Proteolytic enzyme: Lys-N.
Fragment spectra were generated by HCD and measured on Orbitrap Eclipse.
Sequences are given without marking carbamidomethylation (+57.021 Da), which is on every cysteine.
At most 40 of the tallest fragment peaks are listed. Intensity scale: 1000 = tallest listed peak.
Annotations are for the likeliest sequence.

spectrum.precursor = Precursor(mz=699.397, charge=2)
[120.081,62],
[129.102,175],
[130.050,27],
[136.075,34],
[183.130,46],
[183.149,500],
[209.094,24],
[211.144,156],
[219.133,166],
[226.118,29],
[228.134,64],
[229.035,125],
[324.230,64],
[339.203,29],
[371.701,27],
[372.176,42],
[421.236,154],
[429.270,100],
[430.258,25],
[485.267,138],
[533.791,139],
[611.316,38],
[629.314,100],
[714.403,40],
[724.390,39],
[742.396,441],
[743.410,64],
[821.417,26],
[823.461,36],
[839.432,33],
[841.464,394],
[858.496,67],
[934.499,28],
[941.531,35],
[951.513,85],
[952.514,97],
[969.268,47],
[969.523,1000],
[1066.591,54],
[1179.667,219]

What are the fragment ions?
219.133 y2, 429.270 y4, 629.314 b5, 742.396 b6, 371.701 b6++, 841.464 b7, 421.236 b7++, 969.523 b8, 485.267 b8++, 533.791 b9++, 1179.667 b10, 724.390 b6-H2O, 823.461 b7-H2O, 951.513 b8-H2O, 714.403 a6, 941.531 a8, 183.149 internal-PI-CO, 211.144 internal-PI, 226.118 internal-QP, 228.134 internal-VQ, 324.230 internal-PII, 339.203 internal-QPI, 372.176 internal-ELE, 952.514 b8-H2O M+1

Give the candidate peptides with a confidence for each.
#1 KELEEIVQPIIS	secure